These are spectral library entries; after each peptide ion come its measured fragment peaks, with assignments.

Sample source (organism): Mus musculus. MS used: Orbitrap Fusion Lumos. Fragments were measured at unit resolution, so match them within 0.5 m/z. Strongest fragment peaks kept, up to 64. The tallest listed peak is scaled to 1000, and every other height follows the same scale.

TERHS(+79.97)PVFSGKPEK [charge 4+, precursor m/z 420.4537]
picco 671.32 int. 107
picco 670.35 int. 301
picco 656.37 int. 197
picco 645.42 int. 97 <y6>
picco 642.41 int. 78
picco 616.32 int. 71
picco 594.33 int. 72 <b5-98 13C>
picco 593.30 int. 207 <b5-98>
picco 573.26 int. 143
picco 524.25 int. 104 <b4>
picco 488.24 int. 75
picco 476.27 int. 104
picco 444.21 int. 74 <b7(2+)>
picco 438.28 int. 109
picco 431.25 int. 93
picco 430.32 int. 301
picco 411.28 int. 105
picco 403.11 int. 75
picco 396.34 int. 120
picco 395.31 int. 300
picco 387.18 int. 152 <b3>
picco 381.30 int. 500
picco 374.20 int. 93 <y3 13C>
picco 373.18 int. 499 <y3>
picco 371.41 int. 135
picco 370.59 int. 104
picco 362.95 int. 93
picco 355.23 int. 92 <y3-18>
picco 345.78 int. 357 <b6-98(2+) or b8(3+)>
picco 344.30 int. 81
picco 337.37 int. 91
picco 335.56 int. 86
picco 331.79 int. 362
picco 328.52 int. 82
picco 323.37 int. 91
picco 312.22 int. 122
picco 297.33 int. 194 <b5-98(2+)>
picco 283.24 int. 80
picco 281.21 int. 73
picco 276.16 int. 233 <y2>
picco 273.21 int. 90
picco 272.23 int. 102
picco 266.16 int. 113
picco 262.42 int. 103
picco 258.17 int. 250 <y2-18>
picco 248.88 int. 188
picco 245.19 int. 84
picco 244.14 int. 93
picco 240.13 int. 84
picco 239.52 int. 77
picco 238.18 int. 90
picco 227.08 int. 240
picco 226.34 int. 105
picco 199.15 int. 164
picco 195.07 int. 86
picco 187.11 int. 148
picco 186.10 int. 217
picco 175.07 int. 82
picco 169.10 int. 335
picco 167.07 int. 144
picco 147.15 int. 244 <y1>
picco 136.01 int. 79
picco 130.11 int. 206
picco 129.11 int. 1000 <y1-18>
P(correct): 0.98